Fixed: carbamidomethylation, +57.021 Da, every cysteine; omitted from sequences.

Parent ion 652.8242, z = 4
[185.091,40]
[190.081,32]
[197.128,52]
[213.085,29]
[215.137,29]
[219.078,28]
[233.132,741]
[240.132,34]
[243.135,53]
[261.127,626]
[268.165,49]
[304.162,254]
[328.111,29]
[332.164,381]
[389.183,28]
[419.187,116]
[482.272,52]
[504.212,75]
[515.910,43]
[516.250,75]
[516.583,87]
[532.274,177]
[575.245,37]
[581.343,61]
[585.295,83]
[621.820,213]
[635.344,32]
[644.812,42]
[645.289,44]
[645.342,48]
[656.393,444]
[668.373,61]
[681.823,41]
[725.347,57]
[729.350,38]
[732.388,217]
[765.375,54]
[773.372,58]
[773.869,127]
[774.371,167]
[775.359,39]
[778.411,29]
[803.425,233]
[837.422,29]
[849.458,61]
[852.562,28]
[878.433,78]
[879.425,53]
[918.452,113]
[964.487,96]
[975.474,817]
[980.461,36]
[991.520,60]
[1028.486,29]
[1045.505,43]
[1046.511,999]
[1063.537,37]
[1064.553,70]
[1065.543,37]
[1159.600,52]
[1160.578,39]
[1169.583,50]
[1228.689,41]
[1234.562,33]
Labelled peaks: {"b11-NH3+": 1046.511, "b11++": 532.274, "b24+++": 774.371, "b17-NH3++": 773.869, "b10+": 964.487, "y15+++ 2nd isotope": 516.583, "y17-NH3++": 878.433, "y15+++ isotope": 516.250, "y15++": 773.372, "b8+": 765.375, "b2+": 243.135, "y15+++": 515.910, "y9+": 1045.505, "b11+": 1063.537, "y9-NH3+": 1028.486, "a2+": 215.137}
Candidate: LESGAHGIAQVPSGASTGSFEAHELR (0.60)
Precursor neutral mass: 2607.268 Da

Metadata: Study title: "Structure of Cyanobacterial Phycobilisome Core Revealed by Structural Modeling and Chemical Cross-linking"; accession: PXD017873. Origin (species): Synechocystis sp. PCC 6803 substr. GT-S. The study aims to model the structure of the cyanobacterial phycobilisome core and its coupling to the photosystems. Isolated phycobilisome core preparations were cross-linked with an isotope-coded cross-linker, and the cross-links were identified by mass spectrometry. The cross-link restraints were combined with homology modeling. Recorded for this sample: treatment: BS3 chemical cross-linking. Proteins were cut into peptides with trypsin. Run on Q Exactive HF.